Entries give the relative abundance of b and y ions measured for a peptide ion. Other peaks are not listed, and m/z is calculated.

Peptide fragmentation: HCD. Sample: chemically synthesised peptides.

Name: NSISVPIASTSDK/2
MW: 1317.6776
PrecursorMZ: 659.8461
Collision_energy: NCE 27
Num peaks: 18
147.113 1 y1
202.082 15 b2
315.166 21 b3
349.172 1 y3
402.198 6 b4
409.716 4 y8²⁺
450.219 2 y4
459.251 2 y9²⁺
501.267 1 b5
537.251 4 y5
559.309 1 y11²⁺
608.289 5 y6
721.373 1 y7
818.425 100 y8
917.494 11 y9
1004.526 54 y10
1117.610 12 y11
1204.642 1 y12

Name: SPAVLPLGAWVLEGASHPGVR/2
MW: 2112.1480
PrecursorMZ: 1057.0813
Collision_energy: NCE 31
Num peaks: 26
175.119 4 y1
185.092 6 b2
256.129 40 b3
355.198 56 b4
428.262 17 y4
468.282 29 b5
565.320 6 y5
565.334 6 b6
652.353 7 y6
678.419 4 b7
718.376 4 y14²⁺
723.390 4 y7
780.411 18 y8
806.477 6 b9
823.444 38 y16²⁺
879.986 8 y17²⁺
909.454 9 y9
1022.538 20 y10
1121.606 13 y11
1307.686 19 y12
1378.723 7 y13
1435.744 23 y14
1548.828 5 y15
1548.842 5 b16
1645.881 100 y16
1758.965 10 y17

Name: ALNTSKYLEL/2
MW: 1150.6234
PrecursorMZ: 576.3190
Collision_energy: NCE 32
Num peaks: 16
132.102 98 y1
185.128 100 b2
261.145 17 y2
299.171 31 b3
374.229 4 y3
400.219 16 b4
487.251 12 b5
537.292 9 y4
615.346 12 b6
665.387 26 y5
752.419 46 y6
778.409 58 b7
853.467 36 y7
891.493 31 b8
967.509 54 y8
1020.536 17 b9